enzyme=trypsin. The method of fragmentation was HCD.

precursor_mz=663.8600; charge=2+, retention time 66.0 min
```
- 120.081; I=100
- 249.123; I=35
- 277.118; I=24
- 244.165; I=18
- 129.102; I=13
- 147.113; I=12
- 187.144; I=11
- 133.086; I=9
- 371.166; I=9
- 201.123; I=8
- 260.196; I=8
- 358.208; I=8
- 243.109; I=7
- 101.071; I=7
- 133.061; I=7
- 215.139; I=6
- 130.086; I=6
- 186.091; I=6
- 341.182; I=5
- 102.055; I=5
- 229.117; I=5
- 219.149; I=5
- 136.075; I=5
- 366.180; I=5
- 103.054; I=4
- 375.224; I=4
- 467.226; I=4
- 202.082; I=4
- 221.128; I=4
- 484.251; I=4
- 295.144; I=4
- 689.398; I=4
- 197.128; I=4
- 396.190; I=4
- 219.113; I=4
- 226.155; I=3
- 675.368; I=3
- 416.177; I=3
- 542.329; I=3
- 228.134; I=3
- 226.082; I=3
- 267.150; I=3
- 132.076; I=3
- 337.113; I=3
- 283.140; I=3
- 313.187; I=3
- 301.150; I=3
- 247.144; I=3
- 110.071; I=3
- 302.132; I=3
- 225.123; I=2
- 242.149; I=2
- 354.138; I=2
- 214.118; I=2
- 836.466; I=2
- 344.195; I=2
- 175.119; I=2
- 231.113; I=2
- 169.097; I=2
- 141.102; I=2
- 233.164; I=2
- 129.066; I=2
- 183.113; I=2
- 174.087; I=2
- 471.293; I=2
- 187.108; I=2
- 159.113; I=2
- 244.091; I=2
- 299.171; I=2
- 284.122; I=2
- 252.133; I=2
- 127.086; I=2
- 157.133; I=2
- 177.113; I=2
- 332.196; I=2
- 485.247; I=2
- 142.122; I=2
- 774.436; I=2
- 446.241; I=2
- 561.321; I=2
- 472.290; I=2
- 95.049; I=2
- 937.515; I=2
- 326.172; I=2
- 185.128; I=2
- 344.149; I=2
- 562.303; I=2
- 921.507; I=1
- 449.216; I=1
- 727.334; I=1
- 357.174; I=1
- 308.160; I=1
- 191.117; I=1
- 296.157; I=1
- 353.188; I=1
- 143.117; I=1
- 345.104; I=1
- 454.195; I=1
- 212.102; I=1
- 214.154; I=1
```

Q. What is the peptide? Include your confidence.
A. FELTFFALNPK [0.99]

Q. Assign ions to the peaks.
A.
102.06  imm E
120.08  imm F
129.10  y_1-H2O
130.09  y_1-NH3
147.11  y_1
157.13  int(AL-CO)
185.13  int(AL)
187.14  int(LT-CO)
191.12  int(FA-CO)
197.13  int(LT-H2O)
212.10  int(NP)
215.14  int(LT)
219.11  int(FA)
226.16  y_2-H2O
228.13  int(LN)
244.17  y_2
249.12  a_2
267.15  int(FF-CO)
277.12  b_2
295.14  int(FF)
299.17  int(ALN)
332.20  int(FAL)
341.18  y_3-NH3
358.21  y_3
366.18  int(FFA)
396.19  int(TFF)
446.24  int(FALN)
467.23  int(TFFA)
471.29  y_4
542.33  y_5
689.40  y_6
836.47  y_7
937.52  y_8
Probably co-isolated: NQQLQDLDLFVNSVDLK [z=3] - b_2 243.11, y_2 260.20, b_3 371.17, y_3 375.22, b_4 484.25, y_5 561.32, y_6 675.37, b_6 727.33, y_7 774.44, y_8 921.51